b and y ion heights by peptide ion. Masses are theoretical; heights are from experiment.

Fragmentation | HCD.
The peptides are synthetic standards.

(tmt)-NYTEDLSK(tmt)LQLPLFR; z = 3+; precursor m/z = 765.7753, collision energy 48
175.119 99 [y(1)]
322.187 20 [y(2)]
344.213 100 [b(1)]
435.271 5 [y(3)]
507.276 29 [b(2)]
532.324 40 [y(4)]
608.324 14 [b(3)]
622.408 1 [y(8)^2+]
645.408 12 [y(5)]
665.924 1 [y(9)^2+]
705.387 19 [b(8)^2+]
722.466 3 [y(10)^2+]
737.367 11 [b(4)]
761.930 7 [b(9)^2+]
773.467 6 [y(6)]
825.959 6 [b(10)^2+]
852.394 46 [b(5)]
886.551 7 [y(7)]
965.478 9 [b(6)]
1052.510 6 [b(7)]
1243.809 1 [y(8)]
1330.841 1 [y(9)]

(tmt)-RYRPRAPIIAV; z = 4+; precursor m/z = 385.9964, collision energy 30
118.086 34 [y(1)]
189.123 15 [y(2)]
320.201 2 [b(5)^3+]
343.880 2 [b(6)^3+]
353.222 3 [b(3)^2+]
376.231 13 [b(7)^3+]
413.926 100 [b(8)^3+]
451.621 72 [b(9)^3+]
475.300 34 [b(10)^3+]
479.798 3 [b(5)^2+]
515.317 2 [b(6)^2+]
563.843 5 [b(7)^2+]
620.385 55 [b(8)^2+]
676.927 14 [b(9)^2+]

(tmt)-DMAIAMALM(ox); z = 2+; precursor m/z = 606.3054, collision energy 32
166.053 61 [y(1)]
279.137 30 [y(2)]
345.197 2 [b(1)]
350.174 5 [y(3)]
476.238 4 [b(2)]
481.215 2 [y(4)]
547.275 21 [b(3)]
660.359 40 [b(4)]
731.396 100 [b(5)]
862.436 62 [b(6)]
933.474 78 [b(7)]
1046.558 13 [b(8)]

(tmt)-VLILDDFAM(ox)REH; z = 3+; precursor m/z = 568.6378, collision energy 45
156.077 22 [y(1)]
285.119 4 [y(2)]
329.239 68 [b(1)]
330.150 1 [y(5)^2+]
441.220 6 [y(3)]
442.323 100 [b(2)]
555.407 41 [b(3)]
588.256 2 [y(4)]
659.293 2 [y(5)]
668.491 4 [b(4)]
783.518 4 [b(5)]
898.545 5 [b(6)]

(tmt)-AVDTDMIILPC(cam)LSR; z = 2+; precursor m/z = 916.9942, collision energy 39
175.119 44 [y(1)]
262.151 9 [y(2)]
301.207 100 [b(1)]
375.235 9 [y(3)]
400.276 37 [b(2)]
515.303 92 [b(3)]
535.266 3 [y(4)]
616.350 7 [b(4)]
632.318 54 [y(5)]
731.377 89 [b(5)]
745.403 21 [y(6)]
858.487 18 [y(7)]
862.418 65 [b(6)]
971.571 8 [y(8)]
975.502 47 [b(7)]
1088.586 25 [b(8)]
1102.611 39 [y(9)]
1201.670 11 [b(9)]
1217.638 6 [y(10)]
1318.686 22 [y(11)]
1433.713 7 [y(12)]
1532.781 5 [y(13)]
1658.870 2 [b(13)]

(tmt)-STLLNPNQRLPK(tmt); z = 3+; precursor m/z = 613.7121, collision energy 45
237.168 4 [y(2)^2+]
317.202 28 [b(1)]
376.276 32 [y(1)]
418.250 46 [b(2)]
435.790 2 [y(5)^2+]
473.328 100 [y(2)]
531.334 66 [b(3)]
541.338 6 [y(7)^2+]
586.413 12 [y(3)]
598.359 2 [y(8)^2+]
627.362 5 [b(9)^2+]
644.418 42 [b(4)]
711.443 2 [y(10)^2+]
758.461 43 [b(5)]
761.967 2 [y(11)^2+]
855.514 2 [b(6)]
969.557 3 [b(7)]
1081.668 11 [y(7)]
1097.615 3 [b(8)]
1195.711 7 [y(8)]
1308.795 2 [y(9)]

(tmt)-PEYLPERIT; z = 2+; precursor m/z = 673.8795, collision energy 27
120.066 3 [y(1)]
233.150 4 [y(2)]
389.251 13 [y(3)]
456.266 25 [b(2)]
557.808 100 [b(7)^2+]
614.350 49 [b(8)^2+]
615.346 19 [y(5)]
619.329 16 [b(3)]
728.430 10 [y(6)]
732.413 68 [b(4)]
891.493 30 [y(7)]
958.508 27 [b(6)]
1020.536 7 [y(8)]

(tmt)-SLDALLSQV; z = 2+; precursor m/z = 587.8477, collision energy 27
246.145 13 [y(2)]
333.177 23 [y(3)]
446.261 4 [y(4)]
545.313 10 [b(3)]
616.350 29 [b(4)]
729.434 100 [b(5)]
842.518 69 [b(6)]
929.551 26 [b(7)]

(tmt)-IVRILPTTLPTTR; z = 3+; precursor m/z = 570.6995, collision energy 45
175.119 100 [y(1)]
237.637 8 [y(4)^2+]
276.167 12 [y(2)]
299.716 76 [b(3)^2+]
343.254 69 [b(1)]
377.214 11 [y(3)]
395.227 15 [y(7)^2+]
412.800 16 [b(5)^2+]
442.323 38 [b(2)]
461.326 7 [b(6)^2+]
474.267 59 [y(4)]
511.850 12 [b(7)^2+]
562.374 27 [b(8)^2+]
587.351 16 [y(5)]
618.916 7 [b(9)^2+]
684.422 5 [y(12)^2+]
688.399 27 [y(6)]
789.446 22 [y(7)]
886.499 74 [y(8)]
999.583 11 [y(9)]
1112.667 14 [y(10)]
1123.740 14 [b(8)]

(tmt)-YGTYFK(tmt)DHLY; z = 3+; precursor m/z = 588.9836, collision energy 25
182.081 4 [y(1)]
295.165 20 [y(2)]
432.224 9 [y(3)]
526.292 4 [y(6)^2+]
547.251 4 [y(4)]
551.303 7 [b(3)]
607.824 4 [y(7)^2+]
609.850 27 [b(6)^2+]
667.363 100 [b(7)^2+]
714.366 7 [b(4)]
735.893 91 [b(8)^2+]

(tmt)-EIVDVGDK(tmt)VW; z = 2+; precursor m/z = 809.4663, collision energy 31
359.213 43 [b(1)]
472.297 33 [b(2)]
571.365 24 [b(3)]
657.887 55 [b(8)^2+]
661.423 66 [y(3)]
686.392 83 [b(4)]
707.421 100 [b(9)^2+]
776.450 6 [y(4)]
785.461 25 [b(5)]
833.472 31 [y(5)]
842.482 7 [b(6)]
932.540 66 [y(6)]
957.509 73 [b(7)]
1047.567 37 [y(7)]
1146.636 32 [y(8)]
1259.720 34 [y(9)]